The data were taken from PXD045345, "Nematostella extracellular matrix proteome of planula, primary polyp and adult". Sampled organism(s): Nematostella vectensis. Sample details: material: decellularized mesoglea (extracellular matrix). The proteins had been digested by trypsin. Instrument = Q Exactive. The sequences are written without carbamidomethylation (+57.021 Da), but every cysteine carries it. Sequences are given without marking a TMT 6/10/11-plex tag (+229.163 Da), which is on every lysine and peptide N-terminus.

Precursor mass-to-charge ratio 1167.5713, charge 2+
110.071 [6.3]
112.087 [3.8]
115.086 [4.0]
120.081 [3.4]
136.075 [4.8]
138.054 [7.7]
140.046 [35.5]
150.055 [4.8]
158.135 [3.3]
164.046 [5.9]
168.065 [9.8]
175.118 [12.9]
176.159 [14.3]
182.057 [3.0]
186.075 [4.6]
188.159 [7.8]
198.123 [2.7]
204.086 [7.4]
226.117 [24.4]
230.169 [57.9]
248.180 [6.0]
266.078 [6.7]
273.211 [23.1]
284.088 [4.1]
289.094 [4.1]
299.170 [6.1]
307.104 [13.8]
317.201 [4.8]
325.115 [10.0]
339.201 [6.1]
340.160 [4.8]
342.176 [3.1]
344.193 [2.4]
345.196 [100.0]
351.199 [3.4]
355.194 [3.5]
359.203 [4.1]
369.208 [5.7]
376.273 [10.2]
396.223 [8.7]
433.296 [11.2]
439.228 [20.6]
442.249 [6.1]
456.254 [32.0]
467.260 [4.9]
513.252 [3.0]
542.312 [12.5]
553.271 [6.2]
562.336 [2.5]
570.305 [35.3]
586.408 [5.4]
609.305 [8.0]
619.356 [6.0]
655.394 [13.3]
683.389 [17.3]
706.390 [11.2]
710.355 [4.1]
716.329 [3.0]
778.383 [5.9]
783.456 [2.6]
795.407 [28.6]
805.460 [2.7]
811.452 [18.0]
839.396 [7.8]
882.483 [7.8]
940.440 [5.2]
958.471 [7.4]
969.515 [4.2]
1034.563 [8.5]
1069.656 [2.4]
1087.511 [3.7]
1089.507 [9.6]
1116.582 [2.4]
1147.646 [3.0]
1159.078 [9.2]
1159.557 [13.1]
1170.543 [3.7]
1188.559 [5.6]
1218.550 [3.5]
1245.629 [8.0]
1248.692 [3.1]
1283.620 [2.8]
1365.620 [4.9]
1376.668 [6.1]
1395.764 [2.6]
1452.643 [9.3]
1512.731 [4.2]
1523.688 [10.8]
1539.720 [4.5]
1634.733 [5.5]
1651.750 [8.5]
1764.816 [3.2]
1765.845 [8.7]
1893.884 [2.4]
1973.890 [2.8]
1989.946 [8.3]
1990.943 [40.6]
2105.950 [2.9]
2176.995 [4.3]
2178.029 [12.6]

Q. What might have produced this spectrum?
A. DPQIQASFEMYPGANPPSR
Match confidence: firm, 99%
Close rivals: n/a

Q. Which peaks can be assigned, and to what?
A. b1 at 345.196, cleaved tag at 230.169, b3 at 570.305, y4 at 456.254, y8 at 795.407, int. PQ at 226.117, y4-NH3 at 439.228, b5 at 811.452, b4 at 683.389, a4 at 655.394, y1 at 175.118, a3 at 542.312, y14 at 1523.688, y10 at 1089.507, y13 at 1452.643, y15 at 1651.750, y18 at 1989.946, b9 at 1245.629, b6 at 882.483, y9 at 958.471, int. PQI at 339.201, b10 at 1376.668, b2 at 442.249, y8-NH3 at 778.383, y15-NH3 at 1634.733, y12 at 1365.620, int. PQIQ at 467.260, a1 at 317.201, imm. Y at 136.075, int. PGAN at 340.160, b11 at 1539.720, b7 at 969.515, y3 at 359.203, imm. R-NH3 at 112.087, y11 at 1218.550, imm. F at 120.081, y3-NH3 at 342.176, int. PQ-CO at 198.123, a5 at 783.456, b8 at 1116.582

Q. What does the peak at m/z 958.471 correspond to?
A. The ion y9 gives the peak at m/z 958.471; it corresponds to the last 9 residues (YPGANPPSR), charge 1+.

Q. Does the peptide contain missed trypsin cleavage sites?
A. Missed cleavages: none.

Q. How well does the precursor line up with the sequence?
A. By calculation the m/z is 1167.5729, which means an error of -1.4 ppm.

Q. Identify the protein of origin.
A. tRNA (guanine(26)-N(2))-dimethyltransferase (NEMVEDRAFT_v1g238527, A7RIG7), residues 464 to 482; number of other genes with the same peptide: 1.